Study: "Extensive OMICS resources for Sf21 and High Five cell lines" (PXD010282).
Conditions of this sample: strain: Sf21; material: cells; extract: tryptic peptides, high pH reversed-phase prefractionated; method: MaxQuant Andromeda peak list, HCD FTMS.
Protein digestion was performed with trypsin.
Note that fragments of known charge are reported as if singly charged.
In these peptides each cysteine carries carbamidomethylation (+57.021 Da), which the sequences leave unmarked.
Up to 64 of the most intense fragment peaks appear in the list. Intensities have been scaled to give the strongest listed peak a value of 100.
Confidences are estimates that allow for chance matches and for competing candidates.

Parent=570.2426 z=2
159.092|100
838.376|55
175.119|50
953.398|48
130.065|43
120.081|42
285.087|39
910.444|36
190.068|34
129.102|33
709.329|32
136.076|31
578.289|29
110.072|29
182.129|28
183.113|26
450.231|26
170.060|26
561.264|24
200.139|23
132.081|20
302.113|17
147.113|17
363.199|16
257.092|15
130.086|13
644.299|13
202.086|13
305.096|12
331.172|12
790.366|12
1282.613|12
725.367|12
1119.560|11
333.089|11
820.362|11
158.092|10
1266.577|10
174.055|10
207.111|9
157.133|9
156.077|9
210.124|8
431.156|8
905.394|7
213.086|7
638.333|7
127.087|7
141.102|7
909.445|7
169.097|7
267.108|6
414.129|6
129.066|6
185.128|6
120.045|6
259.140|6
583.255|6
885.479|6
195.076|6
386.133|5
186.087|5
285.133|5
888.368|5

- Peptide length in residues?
  It has 9 residues.

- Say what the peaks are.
  158.09 = y1-NH3, 159.09 = W immonium, 175.12 = y1, 259.14 = y2-NH3, 302.11 = b2, 363.20 = y3, 431.16 = b3, 450.23 = y4, 561.26 = y5-NH3, 578.29 = y5, 709.33 = y6, 820.36 = y7-H2O, 838.38 = y7, 953.40 = y8

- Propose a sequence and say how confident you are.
  WDEMQSSTR, 99%

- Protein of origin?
  Ankyrin-3 isoform X1 (LOC118280717, A0A9R0DXM4, Spodoptera frugiperda), residues 2495 to 2503 (shared; other genes: 2).

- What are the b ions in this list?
  b2 and b3.